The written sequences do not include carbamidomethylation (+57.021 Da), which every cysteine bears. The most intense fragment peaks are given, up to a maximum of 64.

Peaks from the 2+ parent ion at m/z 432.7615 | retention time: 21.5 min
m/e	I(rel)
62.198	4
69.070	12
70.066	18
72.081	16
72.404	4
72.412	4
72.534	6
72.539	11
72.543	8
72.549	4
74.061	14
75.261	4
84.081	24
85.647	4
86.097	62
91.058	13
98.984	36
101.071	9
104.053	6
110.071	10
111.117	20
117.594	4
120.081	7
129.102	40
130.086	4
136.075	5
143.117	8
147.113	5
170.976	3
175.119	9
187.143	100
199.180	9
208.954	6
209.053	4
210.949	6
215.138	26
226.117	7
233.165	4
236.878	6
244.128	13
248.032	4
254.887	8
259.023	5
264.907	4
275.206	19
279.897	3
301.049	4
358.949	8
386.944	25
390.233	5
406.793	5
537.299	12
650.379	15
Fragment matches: 74.061 a1, 84.081 imm. K-NH3, 86.097 imm. L/I, 120.081 imm. F, 129.102 y1-H2O, 130.086 y1-NH3, 147.113 y1, 187.143 a2, 215.138 b2, 275.206 y2, 390.233 y3, 537.299 y4, 650.379 y5
Best match: TLLFDKK
Match probability: 99%
PTMs: none
Chemical formula: C41H69N9O11
Precursor error: -3.7 ppm
Matched intensity: 50%
Bond coverage: 5 of 6
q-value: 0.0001
Protein's organism: Nitrospira moscoviensis
Measured neutral mass: 863.508 Da
Residues whose order the peaks leave open: T1-L2

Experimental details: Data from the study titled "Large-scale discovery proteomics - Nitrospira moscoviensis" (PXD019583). Taxonomy: Nitrospira moscoviensis. The sample: run type: fraction series; strain: M-1; genome: NZ_CP011801.1; material: cells; medium: NOB mineral salts medium with nitrite; setting: membrane bioreactor, steady state; extract: soluble protein fraction, high pH reversed-phase fractionated; fraction: high pH fraction 4. Digestion enzyme: trypsin. Spectra were acquired on Q Exactive.